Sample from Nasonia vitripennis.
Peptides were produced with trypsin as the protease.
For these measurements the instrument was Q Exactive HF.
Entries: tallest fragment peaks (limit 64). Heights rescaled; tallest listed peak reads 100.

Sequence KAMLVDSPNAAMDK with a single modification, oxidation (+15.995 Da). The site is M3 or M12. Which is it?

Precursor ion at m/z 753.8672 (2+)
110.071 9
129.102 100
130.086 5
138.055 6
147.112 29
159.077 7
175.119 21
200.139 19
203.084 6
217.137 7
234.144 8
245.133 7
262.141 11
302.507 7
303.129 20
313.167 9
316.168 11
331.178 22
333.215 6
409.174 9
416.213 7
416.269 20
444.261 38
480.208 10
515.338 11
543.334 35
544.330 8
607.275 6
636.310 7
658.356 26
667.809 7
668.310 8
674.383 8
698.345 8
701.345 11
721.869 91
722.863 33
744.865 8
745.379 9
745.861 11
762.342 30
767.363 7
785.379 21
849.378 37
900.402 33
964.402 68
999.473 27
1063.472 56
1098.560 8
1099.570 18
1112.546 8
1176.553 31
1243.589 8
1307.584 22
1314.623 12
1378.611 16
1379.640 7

Looking at b4 at 444.261, y9 at 964.402 and y10 at 1063.472, the match is with M12, not with M3. Modified at M12: KAMLVDSPNAAM[+15.9949]DK.

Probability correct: 0.99
Marked peaks: 129.10 -> y1-H2O; 721.87 -> parent-CH4SO^2; 964.40 -> y9; 1063.47 -> y10; 444.26 -> b4; 849.38 -> y8; 543.33 -> b5; 900.40 -> y9-CH4SO; 1176.55 -> y11; 762.34 -> y7; 147.11 -> y1; 999.47 -> y10-CH4SO; 658.36 -> b6; 331.18 -> b3; 1307.58 -> y12; 785.38 -> y8-CH4SO; 416.27 -> a4; 200.14 -> b2; 1378.61 -> y13; 1314.62 -> y13-CH4SO; 262.14 -> y2; 316.17 -> internal-AML; 515.34 -> a5; 480.21 -> y4; 409.17 -> y3; 745.38 -> b7; 313.17 -> b3-H2O; 1098.56 -> b11; 744.87 -> parent-H2O^2; 698.35 -> y7-CH4SO; 1243.59 -> y12-CH4SO; 217.14 -> internal-ML-CO; 416.21 -> y4-CH4SO; 245.13 -> internal-ML; 203.08 -> internal-AM; 130.09 -> y1-NH3